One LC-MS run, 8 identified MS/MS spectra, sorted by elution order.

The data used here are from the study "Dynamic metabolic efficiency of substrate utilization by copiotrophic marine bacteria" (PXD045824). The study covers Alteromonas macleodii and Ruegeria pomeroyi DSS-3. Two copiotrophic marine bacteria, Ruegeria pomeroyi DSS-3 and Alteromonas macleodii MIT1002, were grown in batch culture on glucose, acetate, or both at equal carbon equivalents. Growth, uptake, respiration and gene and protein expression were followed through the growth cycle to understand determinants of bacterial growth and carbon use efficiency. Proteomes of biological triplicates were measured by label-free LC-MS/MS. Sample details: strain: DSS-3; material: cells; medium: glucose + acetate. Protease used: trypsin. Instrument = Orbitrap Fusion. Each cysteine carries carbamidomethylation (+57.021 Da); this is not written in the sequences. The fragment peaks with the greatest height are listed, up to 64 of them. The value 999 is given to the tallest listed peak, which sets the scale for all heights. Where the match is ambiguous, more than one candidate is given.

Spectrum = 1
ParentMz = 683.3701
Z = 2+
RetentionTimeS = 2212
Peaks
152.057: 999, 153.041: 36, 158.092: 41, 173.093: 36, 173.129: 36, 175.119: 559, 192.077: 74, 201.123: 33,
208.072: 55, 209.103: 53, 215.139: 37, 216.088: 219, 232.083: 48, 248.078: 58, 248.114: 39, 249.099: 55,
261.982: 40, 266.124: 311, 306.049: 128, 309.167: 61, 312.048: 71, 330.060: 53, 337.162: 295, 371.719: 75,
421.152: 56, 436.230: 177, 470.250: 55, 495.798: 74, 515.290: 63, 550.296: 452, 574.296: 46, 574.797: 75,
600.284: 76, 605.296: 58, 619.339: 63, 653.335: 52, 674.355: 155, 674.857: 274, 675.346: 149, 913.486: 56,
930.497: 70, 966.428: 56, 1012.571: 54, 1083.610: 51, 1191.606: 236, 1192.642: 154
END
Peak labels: 175.12: y1 +R, 930.50: y8, 515.29: y9++ +V, 619.34: y11++ +HA, 266.12: b3 +AGH, 337.16: b4 +A, 436.23: b5 +V, 1191.61: b12, 158.09: y1-NH3, 600.28: y5-NH3, 913.49: y8-NH3, 1012.57: y9-NH3, 1083.61: y10-NH3, 248.11: b3-H2O, 309.17: a4, 674.36: prec-H2O++, 674.86: prec-NH3++, 173.13: int VT-CO, 201.12: int VT, 209.10: int HA
Interpretation: AGHAVTVLGNRDR, 0.90
Molecular formula: C56H96N22O18

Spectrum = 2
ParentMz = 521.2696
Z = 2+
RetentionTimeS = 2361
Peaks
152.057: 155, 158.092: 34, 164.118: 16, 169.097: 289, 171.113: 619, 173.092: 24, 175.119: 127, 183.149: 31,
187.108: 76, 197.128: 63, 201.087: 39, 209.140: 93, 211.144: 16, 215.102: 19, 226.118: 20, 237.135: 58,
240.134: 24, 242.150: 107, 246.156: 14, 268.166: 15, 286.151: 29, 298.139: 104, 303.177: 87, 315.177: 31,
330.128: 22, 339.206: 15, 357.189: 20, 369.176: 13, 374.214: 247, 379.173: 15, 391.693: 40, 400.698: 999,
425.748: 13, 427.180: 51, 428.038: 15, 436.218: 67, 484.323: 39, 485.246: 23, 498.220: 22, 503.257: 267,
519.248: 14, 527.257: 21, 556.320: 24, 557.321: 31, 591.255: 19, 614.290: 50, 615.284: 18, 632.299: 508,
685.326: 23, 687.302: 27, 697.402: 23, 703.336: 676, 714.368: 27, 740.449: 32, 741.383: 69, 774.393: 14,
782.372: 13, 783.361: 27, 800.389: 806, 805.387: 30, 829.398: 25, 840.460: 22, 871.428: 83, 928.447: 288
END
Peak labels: 175.12: y1 +R, 246.16: y2 +A, 303.18: y3 +G, 374.21: y4 +A, 503.26: y5 +E, 632.30: y6 +E, 703.34: y7 +A, 800.39: y8 +P, 400.70: y8++, 871.43: y9 +A, 436.22: y9++, 928.45: y10 +G, 171.11: b2 +LG, 242.15: b3 +A, 339.21: b4 +P, 158.09: y1-NH3, 286.15: y3-NH3, 357.19: y4-NH3, 485.25: y5-H2O, 614.29: y6-H2O, 685.33: y7-H2O, 782.37: y8-H2O, 783.36: y8-NH3, 391.69: y8-H2O++, 169.10: int AP, 173.09: int AE-CO, 201.09: int AE, 226.12: int GAP, 240.13: int APA, 298.14: int PAE, 330.13: int AEE, 369.18: int APAE, 427.18: int PAEE, 498.22: int PAEEA
Interpretation: LGAPAEEAGAR, 0.99
Molecular formula: C43H72N14O16

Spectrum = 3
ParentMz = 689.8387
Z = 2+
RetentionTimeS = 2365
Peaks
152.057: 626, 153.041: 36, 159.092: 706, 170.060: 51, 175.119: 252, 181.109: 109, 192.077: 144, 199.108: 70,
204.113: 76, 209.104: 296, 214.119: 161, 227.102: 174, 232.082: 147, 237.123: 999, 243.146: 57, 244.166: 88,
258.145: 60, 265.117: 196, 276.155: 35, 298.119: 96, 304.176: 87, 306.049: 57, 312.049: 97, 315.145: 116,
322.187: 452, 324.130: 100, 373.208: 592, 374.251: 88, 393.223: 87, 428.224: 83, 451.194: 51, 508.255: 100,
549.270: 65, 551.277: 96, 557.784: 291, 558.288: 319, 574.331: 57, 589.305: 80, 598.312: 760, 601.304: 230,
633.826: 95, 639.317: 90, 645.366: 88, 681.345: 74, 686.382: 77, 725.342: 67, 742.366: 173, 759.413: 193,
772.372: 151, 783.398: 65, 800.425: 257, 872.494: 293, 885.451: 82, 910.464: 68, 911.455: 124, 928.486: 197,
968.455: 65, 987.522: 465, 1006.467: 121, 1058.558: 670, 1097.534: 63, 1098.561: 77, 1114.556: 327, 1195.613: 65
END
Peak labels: 276.16: y2 +EK, 373.21: y3 +P, 558.29: y5 +GQ, 686.38: y6 +K, 800.43: y7 +N, 928.49: y8 +Q, 1114.56: y9 +W, 557.78: y9++, 639.32: y10++ +Y, 265.12: b2 +TY, 451.19: b3 +W, 1006.47: b8, 258.15: y2-H2O, 783.40: y7-NH3, 910.46: y8-H2O, 911.46: y8-NH3, 1097.53: y9-NH3, 549.27: y9-NH3++, 237.12: a2, 428.22: int QNKG, 159.09: immonium W
Interpretation: TYWQNKGQPEK, 0.99
Molecular formula: C62H91N17O19
Likely co-fragmented peptide: LAHADLNAAEAKR [z=2] - 175.12: y1, 322.19: b3, 374.25: y3, 393.22: b4, 574.33: y5, 645.37: y6, 759.41: y7, 872.49: y8, 987.52: y9, 1058.56: y10, 1195.61: y11

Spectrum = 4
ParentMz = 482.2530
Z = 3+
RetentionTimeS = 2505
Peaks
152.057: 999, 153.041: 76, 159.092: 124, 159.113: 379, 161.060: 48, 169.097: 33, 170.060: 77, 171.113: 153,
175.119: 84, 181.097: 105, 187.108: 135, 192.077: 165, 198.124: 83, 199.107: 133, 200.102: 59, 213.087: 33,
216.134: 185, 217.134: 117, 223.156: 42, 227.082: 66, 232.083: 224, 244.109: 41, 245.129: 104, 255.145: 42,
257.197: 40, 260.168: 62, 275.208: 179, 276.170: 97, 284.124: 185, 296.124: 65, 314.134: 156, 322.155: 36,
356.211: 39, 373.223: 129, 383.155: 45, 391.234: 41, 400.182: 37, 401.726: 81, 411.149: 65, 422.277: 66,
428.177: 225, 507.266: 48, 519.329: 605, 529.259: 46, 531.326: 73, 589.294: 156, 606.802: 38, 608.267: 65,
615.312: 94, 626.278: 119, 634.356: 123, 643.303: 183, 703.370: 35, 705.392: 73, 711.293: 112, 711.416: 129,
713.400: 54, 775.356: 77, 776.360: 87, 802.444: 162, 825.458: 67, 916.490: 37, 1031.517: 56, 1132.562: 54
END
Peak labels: 275.21: y2 +KK, 422.28: y3 +F, 519.33: y4 +P, 260.17: y4++, 634.36: y5 +D, 705.39: y6 +A, 802.44: y7 +P, 401.73: y7++, 916.49: y8 +N, 1031.52: y9 +D, 1132.56: y10 +T, 615.31: y11++ +P, 216.13: b2 +SK, 529.26: b5 +PTD, 643.30: b6 +N, 322.16: b6++, 257.20: y2-H2O, 606.80: y11-NH3++, 198.12: b2-H2O, 199.11: b2-NH3, 626.28: b6-NH3, 284.12: int PAD, 296.12: int PTD-H2O, 314.13: int PTD, 373.22: int PFK, 428.18: int PTDN
Interpretation: SKPTDNPADPFKK, 0.99
Molecular formula: C64H101N17O21

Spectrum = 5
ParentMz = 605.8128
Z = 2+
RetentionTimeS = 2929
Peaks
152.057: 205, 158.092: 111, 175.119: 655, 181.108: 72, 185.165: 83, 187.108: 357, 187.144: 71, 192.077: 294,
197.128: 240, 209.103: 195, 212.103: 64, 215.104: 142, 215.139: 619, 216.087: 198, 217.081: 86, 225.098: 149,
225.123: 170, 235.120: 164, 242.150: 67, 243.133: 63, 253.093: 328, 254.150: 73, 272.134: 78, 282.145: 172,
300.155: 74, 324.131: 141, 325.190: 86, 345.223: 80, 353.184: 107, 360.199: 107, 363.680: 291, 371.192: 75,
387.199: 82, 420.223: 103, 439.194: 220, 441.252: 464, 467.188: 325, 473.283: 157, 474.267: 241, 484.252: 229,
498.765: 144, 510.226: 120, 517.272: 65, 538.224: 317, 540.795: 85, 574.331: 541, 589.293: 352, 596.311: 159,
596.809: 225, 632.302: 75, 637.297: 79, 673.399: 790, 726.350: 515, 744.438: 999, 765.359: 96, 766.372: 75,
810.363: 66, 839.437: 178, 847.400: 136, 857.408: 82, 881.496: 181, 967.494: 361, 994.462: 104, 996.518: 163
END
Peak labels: 175.12: y1 +R, 360.20: y3 +AN, 473.28: y4 +L, 574.33: y5 +T, 673.40: y6 +V, 744.44: y7 +A, 881.50: y8 +H, 441.25: y8++, 996.52: y9 +D, 498.77: y9++, 215.10: b2 +DV, 467.19: b4 +DH, 538.22: b5 +A, 637.30: b6 +V, 158.09: y1-NH3, 272.13: y2-NH3, 187.11: a2, 439.19: a4, 596.81: prec-H2O++, 181.11: int HA-CO, 187.14: int TL-CO, 197.13: int TL-H2O, 209.10: int HA, 215.14: int TL, 225.10: int DH-CO, 253.09: int DH, 324.13: int DHA
Interpretation: DVDHAVTLANR, 0.99
Molecular formula: C50H83N17O18

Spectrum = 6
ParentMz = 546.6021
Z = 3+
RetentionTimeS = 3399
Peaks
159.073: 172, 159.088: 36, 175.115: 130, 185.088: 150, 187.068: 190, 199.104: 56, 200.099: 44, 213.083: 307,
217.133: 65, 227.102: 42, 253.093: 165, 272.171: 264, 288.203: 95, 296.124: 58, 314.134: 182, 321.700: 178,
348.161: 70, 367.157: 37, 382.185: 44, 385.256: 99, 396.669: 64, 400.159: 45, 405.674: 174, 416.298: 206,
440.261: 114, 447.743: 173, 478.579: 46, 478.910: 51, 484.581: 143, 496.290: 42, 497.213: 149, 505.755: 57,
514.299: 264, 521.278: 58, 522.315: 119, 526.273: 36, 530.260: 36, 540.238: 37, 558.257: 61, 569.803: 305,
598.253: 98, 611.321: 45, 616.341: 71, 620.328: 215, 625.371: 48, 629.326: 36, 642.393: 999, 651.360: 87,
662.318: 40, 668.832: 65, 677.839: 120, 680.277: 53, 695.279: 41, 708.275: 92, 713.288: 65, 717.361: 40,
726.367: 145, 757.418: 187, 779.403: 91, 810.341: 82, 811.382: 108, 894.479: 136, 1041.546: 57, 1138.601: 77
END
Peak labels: 416.30: y3 +LRK, 642.39: y5 +PE, 321.70: y5++, 757.42: y6 +D, 894.48: y7 +H, 447.74: y7++, 1041.55: y8 +F, 521.28: y8++, 1138.60: y9 +P, 569.80: y9++, 620.33: y10++ +T, 677.84: y11++ +D, 726.37: y12++ +P, 484.58: y12+++, 625.37: y5-NH3, 611.32: y10-H2O++, 668.83: y11-H2O++, 717.36: y12-H2O++, 227.10: int PE, 253.09: int HD, 296.12: int PDT-H2O, 314.13: int PDT, 382.19: int PFH, 400.16: int FHD, 496.29: int PELR, 497.21: int PFHD, 558.26: int PDTPF
Interpretation: ADPDTPFHDPELRK, 0.99
Molecular formula: C72H108N20O24

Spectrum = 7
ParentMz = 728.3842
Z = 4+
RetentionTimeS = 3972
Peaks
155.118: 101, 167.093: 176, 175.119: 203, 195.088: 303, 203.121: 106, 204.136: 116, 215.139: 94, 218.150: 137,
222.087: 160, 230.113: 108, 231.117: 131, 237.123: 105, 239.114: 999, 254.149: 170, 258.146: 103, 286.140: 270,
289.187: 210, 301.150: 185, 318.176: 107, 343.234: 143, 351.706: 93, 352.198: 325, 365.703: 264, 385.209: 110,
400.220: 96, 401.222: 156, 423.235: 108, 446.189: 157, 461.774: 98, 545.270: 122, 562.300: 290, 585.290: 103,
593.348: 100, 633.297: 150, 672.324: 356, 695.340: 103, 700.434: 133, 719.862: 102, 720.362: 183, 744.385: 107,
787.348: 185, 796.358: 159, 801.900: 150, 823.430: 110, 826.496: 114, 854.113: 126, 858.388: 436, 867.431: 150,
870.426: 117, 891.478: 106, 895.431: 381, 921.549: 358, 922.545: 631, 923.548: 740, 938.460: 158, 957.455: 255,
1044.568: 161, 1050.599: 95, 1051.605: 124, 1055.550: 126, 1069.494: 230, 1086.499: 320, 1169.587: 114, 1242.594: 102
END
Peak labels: 218.15: y2 +AK, 289.19: y3 +A, 700.43: y7, 1044.57: y10 +TDQ, 1055.55: y21++, 891.48: y27+++, 239.11: b2 +TH, 352.20: b3 +I, 423.24: b4 +A, 365.70: b7++ +LGH, 401.22: b8++ +A
Interpretation: THIALGHAAQDTSKGHGALTDQGQLLAAK, 0.90
Molecular formula: C124H204N40O41
Likely co-fragmented peptide: LTGVEVADGMTHAR [z=2] - 175.12: y1, 215.14: b2, 672.32: y6, 787.35: y7, 858.39: y8, 957.46: y9, 1086.50: y10, 1242.59: y12

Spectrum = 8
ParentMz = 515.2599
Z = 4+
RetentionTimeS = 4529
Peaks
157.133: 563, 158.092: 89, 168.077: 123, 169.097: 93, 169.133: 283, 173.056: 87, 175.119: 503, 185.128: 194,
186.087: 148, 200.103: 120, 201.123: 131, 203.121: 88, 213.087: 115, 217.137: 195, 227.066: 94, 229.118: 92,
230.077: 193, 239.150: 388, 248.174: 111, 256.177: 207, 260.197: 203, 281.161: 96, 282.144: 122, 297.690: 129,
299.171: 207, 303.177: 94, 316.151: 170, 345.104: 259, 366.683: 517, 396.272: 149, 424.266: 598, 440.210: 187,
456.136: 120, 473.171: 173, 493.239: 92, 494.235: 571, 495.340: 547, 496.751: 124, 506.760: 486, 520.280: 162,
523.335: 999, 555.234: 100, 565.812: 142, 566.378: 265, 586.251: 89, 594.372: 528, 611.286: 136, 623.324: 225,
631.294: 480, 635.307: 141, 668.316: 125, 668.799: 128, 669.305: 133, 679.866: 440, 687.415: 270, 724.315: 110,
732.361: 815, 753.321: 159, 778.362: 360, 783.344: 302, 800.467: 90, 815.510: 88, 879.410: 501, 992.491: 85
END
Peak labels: 175.12: y1 +R, 494.24: y4 +GFD, 631.29: y5 +H, 316.15: y5++, 778.36: y6 +F, 879.41: y7 +T, 440.21: y7++, 992.49: y8 +I, 496.75: y8++, 611.29: y11++ +GGD, 668.80: y12++ +D, 256.18: b2 +VR, 424.27: b4 +PA, 523.34: b5 +V, 594.37: b6 +A, 297.69: b6++, 158.09: y1-NH3, 724.32: y13-NH3++, 239.15: b2-NH3, 396.27: a4, 495.34: a5, 566.38: a6, 169.10: int PA, 173.06: int DG, 200.10: int AQ, 201.12: int DI-CO, 229.12: int DI, 230.08: int DGG, 299.17: int VAQ, 345.10: int DGGD, 669.31: y12++ isotope
Interpretation: VRPAVAQDGGDITFHGFDR, 0.99
Molecular formula: C90H136N28O28